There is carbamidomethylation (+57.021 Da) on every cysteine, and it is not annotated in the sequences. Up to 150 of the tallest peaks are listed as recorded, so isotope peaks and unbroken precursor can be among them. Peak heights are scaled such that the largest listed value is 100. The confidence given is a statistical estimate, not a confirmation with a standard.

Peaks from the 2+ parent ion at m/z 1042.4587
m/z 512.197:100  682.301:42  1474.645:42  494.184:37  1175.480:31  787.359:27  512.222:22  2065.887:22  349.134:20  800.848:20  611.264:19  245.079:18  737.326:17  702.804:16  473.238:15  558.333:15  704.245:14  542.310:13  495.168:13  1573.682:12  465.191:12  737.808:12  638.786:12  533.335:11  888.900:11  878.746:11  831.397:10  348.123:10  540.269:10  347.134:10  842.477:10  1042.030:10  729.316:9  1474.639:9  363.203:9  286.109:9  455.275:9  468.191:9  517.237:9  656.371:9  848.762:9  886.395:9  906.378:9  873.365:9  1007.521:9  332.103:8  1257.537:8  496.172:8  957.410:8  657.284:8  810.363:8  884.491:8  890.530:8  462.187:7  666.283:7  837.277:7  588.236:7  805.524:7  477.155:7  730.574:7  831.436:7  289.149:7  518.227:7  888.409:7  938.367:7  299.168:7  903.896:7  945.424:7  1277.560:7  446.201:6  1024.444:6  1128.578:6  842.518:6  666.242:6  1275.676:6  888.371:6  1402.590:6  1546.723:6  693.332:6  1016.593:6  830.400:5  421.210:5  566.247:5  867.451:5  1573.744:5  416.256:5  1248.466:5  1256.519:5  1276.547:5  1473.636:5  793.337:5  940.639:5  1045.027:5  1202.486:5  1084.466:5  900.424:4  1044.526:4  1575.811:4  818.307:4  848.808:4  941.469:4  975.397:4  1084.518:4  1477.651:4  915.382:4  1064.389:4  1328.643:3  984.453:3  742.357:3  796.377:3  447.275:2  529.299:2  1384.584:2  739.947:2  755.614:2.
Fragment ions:
m/z 349.134: y3 +SNE
m/z 512.197: y4 +Y
m/z 611.264: y5 +V
m/z 682.301: y6 +A
m/z 810.363: y7 +Q
m/z 1024.444: y9 +DV
m/z 473.238: b4
m/z 830.400: b7 +LDE
m/z 945.424: b8 +D
m/z 1175.480: b10 +DD
m/z 1402.590: b12 +VQ
m/z 1473.636: b13 +A
m/z 245.079: y2-NH3
m/z 332.103: y3-NH3
m/z 494.184: y4-H2O
m/z 495.168: y4-NH3
m/z 793.337: y7-NH3
m/z 1256.519: b11-H2O
m/z 1384.584: b12-H2O
m/z 299.168: int VQA
m/z 496.172: y4-NH3+i
Leading candidate: LLDMLDEDDDVQAVYSNE, secure
PTMs: none | Molecular formula: C87H134N20O37S | Precursor mass error: +4.3 ppm | Protein's organism: Caulobacter vibrioides

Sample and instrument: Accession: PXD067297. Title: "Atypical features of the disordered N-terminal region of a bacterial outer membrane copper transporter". Species sampled: Caulobacter vibrioides NA1000. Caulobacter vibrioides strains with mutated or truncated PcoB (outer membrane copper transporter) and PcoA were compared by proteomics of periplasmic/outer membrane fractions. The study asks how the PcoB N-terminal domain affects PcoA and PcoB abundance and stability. Conditions of this sample: strain: NA1000; medium: PYE. The digest was prepared with trypsin. Spectra were acquired on timsTOF Pro.